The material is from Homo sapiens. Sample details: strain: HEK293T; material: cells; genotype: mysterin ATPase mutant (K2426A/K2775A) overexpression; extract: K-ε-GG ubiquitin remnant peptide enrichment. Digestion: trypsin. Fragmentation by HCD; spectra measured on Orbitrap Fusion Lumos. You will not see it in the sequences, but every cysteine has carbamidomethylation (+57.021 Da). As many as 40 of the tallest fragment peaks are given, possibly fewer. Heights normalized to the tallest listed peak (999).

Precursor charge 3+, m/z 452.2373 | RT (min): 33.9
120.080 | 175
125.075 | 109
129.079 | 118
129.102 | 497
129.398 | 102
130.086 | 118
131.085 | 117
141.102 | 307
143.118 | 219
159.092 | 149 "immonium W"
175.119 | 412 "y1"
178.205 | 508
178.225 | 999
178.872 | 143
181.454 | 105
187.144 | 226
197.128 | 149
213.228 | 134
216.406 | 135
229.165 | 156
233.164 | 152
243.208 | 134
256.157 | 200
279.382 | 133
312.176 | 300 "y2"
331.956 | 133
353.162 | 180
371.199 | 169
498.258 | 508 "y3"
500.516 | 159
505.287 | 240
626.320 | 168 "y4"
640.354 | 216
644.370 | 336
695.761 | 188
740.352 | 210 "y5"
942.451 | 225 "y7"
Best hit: K[GG]AVTTNQWHR (high, 99%)
Modifications: a diglycine remnant of ubiquitin on K1; Monoisotopic mass: 1353.6902 Da; Share of listed intensity explained: 23%; Cleavages seen: 6 of 9; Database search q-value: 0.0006; Precursor neutral mass: 1353.690 Da; Order not fixed by the main ion series: K1-V3